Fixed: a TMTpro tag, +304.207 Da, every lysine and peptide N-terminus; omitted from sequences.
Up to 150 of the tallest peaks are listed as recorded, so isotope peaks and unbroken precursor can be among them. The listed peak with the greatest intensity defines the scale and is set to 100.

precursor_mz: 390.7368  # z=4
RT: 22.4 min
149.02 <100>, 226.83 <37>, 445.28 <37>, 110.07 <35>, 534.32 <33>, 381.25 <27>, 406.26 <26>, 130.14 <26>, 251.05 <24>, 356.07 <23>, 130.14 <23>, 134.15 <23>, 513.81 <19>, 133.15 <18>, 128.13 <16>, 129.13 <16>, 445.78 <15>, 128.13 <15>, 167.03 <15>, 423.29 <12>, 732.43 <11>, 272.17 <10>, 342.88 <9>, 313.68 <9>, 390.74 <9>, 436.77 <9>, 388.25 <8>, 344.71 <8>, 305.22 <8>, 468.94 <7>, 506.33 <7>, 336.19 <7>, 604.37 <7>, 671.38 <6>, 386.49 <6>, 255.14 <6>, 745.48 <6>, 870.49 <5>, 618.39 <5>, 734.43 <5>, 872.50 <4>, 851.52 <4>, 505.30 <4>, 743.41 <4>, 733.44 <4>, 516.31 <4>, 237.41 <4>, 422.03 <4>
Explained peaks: 272.17 y2 | 381.25 y4^2+ | 445.28 y5^2+ | 513.81 y6^2+ | 342.88 y6^3+ | 406.26 b1 | 534.32 b2 | 671.38 b3 | 336.19 b3^2+ | 255.14 y2-17 | 436.77 y5-17^2+ | 505.30 y6-17^2+ | 516.31 b2-18 | 506.33 a2 | 386.49 precursor-17^4+ | 390.74 precursor^4+ | 618.39 int(QGK) | 110.07 imm. H | 305.22 tag ion | 128.13 tag reporter | 128.13 tag reporter | 129.13 tag reporter | 130.14 tag reporter | 130.14 tag reporter | 133.15 tag reporter | 134.15 tag reporter | 445.78 y5^2+ M+1
Putative peptide: TQHQGKPR
Confidence: very strong
Calculated monoisotopic mass: 1558.9189 Da
Precursor error: -0.5 ppm
Protein: RNA helicase (Bd1370, Q6MN90)
Protein positions: 428-435
Organism: Bdellovibrio bacteriovorus
Neutral mass: 1558.918 Da

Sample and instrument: Sample organism: Bdellovibrio bacteriovorus HD100. The sample: strain: HD100 and K-12 MG1655; material: cell pellet; genotype: wild type; medium: Ca/HEPES buffer. Enzyme: trypsin. These spectra were measured on Orbitrap Fusion Lumos.